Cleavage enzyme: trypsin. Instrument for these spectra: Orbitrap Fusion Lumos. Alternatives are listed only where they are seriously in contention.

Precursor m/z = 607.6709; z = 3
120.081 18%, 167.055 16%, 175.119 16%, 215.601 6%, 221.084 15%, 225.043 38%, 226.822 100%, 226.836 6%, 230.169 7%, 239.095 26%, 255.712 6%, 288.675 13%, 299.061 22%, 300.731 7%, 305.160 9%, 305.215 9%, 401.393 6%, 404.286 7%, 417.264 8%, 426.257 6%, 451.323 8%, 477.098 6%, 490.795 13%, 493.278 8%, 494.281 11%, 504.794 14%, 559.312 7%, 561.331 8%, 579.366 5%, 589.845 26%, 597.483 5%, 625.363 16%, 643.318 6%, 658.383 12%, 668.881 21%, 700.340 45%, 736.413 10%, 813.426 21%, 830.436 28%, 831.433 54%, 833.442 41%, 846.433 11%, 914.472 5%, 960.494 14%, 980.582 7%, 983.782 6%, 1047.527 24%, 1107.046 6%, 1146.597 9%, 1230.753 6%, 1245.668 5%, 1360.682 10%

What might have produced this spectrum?
- [+304.2071]-RDVVSFLGASYFR (confidence 99%)

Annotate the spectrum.
175.119 -> y1 | 643.318 -> y5 | 700.340 -> y6 | 813.426 -> y7 | 960.494 -> y8 | 1047.527 -> y9 | 1146.597 -> y10 | 1245.668 -> y11 | 1360.682 -> y12 | 288.675 -> b2++ | 504.794 -> b6++ | 561.331 -> b7++ | 589.845 -> b8++ | 625.363 -> b9++ | 668.881 -> b10++ | 305.160 -> y2-NH3 | 559.312 -> b2-NH3 | 658.383 -> b3-NH3 | 120.081 -> imm F | 305.215 -> whole tag

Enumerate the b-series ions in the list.
b2, b6, b7, b8, b9 and b10.